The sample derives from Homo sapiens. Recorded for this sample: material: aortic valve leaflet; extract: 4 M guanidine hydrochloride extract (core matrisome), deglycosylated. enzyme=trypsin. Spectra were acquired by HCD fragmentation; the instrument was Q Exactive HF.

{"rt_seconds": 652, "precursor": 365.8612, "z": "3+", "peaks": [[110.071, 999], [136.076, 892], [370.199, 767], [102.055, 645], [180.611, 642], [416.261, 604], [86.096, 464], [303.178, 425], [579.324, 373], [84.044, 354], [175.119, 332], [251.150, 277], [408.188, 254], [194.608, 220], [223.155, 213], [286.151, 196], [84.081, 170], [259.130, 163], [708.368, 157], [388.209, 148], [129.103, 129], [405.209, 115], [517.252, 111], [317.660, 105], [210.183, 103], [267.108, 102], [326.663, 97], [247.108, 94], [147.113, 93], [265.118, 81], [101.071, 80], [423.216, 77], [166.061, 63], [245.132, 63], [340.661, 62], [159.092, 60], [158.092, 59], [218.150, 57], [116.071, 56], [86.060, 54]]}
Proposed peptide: TGKTEPSFTK
Match confidence: highly likely
Theoretical neutral mass: 1094.5608 Da; Precursor error: +0.9 ppm; Bonds covered: 4 of 9; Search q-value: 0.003; Protein: DnaJ homolog subfamily C member 16 (DNAJC16, Q9Y2G8); Location: 580-589; Protein's organism: Homo sapiens; Order not shown by the fragments: T1-K3, P6-T9
Matched peaks:
84.04,E-H2O immonium
84.08,K-NH3 immonium
102.06,E immonium
116.07,y2-NH3++
129.10,y1-H2O
147.11,y1
259.13,b5++
405.21,y7++
517.25,b5
579.32,y5
708.37,y6